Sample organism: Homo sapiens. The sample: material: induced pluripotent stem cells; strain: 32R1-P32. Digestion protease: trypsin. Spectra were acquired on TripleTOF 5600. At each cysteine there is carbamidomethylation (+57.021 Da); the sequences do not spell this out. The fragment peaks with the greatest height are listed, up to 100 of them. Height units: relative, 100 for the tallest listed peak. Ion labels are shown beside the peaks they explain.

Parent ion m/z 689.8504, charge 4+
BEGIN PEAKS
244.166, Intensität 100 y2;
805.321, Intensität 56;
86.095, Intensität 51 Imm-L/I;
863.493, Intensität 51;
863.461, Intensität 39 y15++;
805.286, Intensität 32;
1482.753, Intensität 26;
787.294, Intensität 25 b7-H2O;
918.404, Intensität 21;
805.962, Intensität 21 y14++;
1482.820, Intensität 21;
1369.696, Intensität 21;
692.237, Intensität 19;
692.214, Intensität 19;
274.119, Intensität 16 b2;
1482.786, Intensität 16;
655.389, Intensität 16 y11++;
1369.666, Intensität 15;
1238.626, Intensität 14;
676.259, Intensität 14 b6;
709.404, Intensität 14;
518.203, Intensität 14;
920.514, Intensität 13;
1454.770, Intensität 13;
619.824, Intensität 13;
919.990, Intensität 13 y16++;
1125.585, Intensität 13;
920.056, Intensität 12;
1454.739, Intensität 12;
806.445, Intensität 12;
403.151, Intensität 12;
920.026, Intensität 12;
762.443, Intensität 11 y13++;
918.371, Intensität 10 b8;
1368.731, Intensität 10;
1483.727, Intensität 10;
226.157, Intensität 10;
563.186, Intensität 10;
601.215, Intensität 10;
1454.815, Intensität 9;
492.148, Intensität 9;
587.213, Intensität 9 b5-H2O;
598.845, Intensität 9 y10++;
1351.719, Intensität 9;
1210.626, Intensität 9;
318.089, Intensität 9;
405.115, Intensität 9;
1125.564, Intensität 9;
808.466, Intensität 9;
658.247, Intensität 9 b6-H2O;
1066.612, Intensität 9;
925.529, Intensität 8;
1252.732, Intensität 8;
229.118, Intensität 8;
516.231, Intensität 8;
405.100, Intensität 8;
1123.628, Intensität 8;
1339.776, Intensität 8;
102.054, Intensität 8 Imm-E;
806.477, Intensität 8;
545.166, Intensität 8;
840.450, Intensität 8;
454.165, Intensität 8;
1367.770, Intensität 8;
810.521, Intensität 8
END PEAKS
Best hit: ICEDSAEILDSDVLDRPLNIMIPK
Posterior probability: 90%
Next best: nothing close
Modified residues: only the fixed ones
Elemental formula: C118H198N30O41S2
Theoretical neutral mass: 2755.3772 Da
Mass error: -1.7 ppm
Intensity explained: 34%
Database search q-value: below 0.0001
Protein's organism: Homo sapiens
Neutral mass: 2755.372 Da
Order not fixed by the main ion series: I1-C2, E3-A6, E7-I8, D12-V13, D15-I22, P23-K24